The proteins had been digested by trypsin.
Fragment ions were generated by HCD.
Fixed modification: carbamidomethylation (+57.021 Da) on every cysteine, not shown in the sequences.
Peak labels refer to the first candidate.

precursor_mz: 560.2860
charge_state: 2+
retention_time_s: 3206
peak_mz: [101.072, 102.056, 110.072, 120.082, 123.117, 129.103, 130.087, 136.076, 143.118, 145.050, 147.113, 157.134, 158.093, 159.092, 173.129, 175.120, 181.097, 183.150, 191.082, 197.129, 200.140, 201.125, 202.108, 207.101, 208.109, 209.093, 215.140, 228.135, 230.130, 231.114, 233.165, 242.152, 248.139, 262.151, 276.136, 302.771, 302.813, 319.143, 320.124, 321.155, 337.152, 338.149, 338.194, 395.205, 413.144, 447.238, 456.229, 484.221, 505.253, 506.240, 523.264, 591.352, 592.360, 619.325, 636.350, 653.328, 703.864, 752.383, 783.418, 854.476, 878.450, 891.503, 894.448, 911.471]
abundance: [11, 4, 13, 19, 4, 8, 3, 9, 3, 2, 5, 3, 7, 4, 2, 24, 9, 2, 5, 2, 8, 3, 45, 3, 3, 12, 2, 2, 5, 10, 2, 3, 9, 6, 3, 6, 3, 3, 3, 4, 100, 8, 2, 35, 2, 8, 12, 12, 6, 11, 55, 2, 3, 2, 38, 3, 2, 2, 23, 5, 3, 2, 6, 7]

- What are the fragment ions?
  101.07 = imm Q; 120.08 = imm F; 136.08 = imm Y; 158.09 = y1-NH3; 175.12 = y1; 181.10 = a2; 191.08 = b2-H2O; 209.09 = b2; 242.15 = internal IQ; 248.14 = internal QF-CO; 276.14 = internal QF; 319.14 = b3-H2O; 320.12 = b3-NH3; 321.16 = y2-NH3; 337.15 = b3; 395.21 = y3; 456.23 = a4; 484.22 = b4; 505.25 = y4-H2O; 506.24 = y4-NH3; 523.26 = y4; 619.33 = y5-NH3; 636.35 = y5; 783.42 = y6; 894.45 = y7-NH3; 911.47 = y7

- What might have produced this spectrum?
  [Gln->pyro-Glu]-QPQFIQGYR - near certain